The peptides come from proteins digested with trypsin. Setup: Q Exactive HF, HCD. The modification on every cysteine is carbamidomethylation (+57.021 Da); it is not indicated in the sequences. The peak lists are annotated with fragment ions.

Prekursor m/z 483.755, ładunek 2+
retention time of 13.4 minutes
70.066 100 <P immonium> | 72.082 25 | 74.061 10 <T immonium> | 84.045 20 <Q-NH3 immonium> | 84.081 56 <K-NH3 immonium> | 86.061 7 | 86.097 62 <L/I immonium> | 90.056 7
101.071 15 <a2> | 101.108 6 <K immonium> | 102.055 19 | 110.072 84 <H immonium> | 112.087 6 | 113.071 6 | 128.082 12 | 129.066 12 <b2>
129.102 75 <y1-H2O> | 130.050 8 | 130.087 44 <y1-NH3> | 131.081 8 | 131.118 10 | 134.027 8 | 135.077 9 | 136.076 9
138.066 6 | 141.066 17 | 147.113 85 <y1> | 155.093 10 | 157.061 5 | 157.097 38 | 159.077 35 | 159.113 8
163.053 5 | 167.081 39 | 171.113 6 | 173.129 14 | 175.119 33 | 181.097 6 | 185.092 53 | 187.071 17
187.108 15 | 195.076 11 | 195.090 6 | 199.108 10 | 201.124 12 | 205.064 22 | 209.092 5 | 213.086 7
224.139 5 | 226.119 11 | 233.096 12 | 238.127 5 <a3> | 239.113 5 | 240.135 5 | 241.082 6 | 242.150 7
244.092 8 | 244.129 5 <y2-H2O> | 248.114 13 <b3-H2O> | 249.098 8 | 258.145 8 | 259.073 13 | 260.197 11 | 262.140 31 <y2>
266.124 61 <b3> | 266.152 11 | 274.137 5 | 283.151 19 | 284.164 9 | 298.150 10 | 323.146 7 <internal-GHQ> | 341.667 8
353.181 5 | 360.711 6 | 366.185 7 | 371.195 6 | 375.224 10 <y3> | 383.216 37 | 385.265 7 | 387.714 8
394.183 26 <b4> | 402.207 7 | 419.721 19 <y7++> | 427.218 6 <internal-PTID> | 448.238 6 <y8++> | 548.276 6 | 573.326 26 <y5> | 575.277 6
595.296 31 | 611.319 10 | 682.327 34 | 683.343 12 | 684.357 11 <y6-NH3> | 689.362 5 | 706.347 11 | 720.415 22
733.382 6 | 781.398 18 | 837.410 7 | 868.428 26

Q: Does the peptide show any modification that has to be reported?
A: None.

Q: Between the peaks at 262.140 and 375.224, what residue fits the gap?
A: Gap of 113.084 observed, consistent with residue mass 113.084 for leucine or isoleucine (L/I).

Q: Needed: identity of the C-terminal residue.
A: Lysine (K).

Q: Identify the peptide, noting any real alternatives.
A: {"AGHQPTIDK": "99%"}